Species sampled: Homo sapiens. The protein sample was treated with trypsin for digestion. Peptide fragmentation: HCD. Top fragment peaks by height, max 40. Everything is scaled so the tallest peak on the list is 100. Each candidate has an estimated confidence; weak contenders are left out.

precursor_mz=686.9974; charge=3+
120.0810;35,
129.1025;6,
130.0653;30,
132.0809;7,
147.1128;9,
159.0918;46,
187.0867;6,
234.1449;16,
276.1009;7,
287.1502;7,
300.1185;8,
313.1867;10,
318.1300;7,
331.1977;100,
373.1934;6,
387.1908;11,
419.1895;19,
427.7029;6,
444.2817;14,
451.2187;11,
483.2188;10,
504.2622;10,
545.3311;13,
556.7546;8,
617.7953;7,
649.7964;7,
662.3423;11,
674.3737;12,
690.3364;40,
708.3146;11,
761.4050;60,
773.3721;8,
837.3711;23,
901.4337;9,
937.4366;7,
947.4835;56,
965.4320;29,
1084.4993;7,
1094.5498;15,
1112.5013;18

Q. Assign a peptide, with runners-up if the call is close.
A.
1. FREAWM[+15.9949]QFWSETLPSK (0.99)

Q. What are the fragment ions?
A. 147.1128 (y1 +K); 234.1449 (y2 +S); 331.1977 (y3 +P); 444.2817 (y4 +L); 545.3311 (y5 +T); 674.3737 (y6 +E); 761.4050 (y7 +S); 947.4835 (y8 +W); 1094.5498 (y9 +F); 504.2622 (b4); 690.3364 (b5 +W); 837.3711 (b6 +M[+15.9949]); 419.1895 (b6 2+); 965.4320 (b7 +Q); 483.2188 (b7 2+); 1112.5013 (b8 +F); 556.7546 (b8 2+); 649.7964 (b9 2+ +W); 129.1025 (y1-H2O); 313.1867 (y3-H2O); 287.1502 (b2-NH3); 773.3721 (b6-CH4SO); 901.4337 (b7-CH4SO); 662.3423 (a5); 937.4366 (a7); 1084.4993 (a8); 276.1009 (internal M[+15.9949]Q); 300.1185 (internal SET-H2O); 318.1300 (internal SET); 120.0810 (imm. F); 159.0918 (imm. W)

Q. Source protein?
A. Carboxylesterase 3 (CES3, Q6UWW8), residues 539 to 554.

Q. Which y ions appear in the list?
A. y1, y2, y3, y4, y5, y6, y7, y8 and y9.

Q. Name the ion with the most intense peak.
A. The peak at m/z 331.1977 belongs to y3, i.e. the last 3 residues (PSK), charge 1+.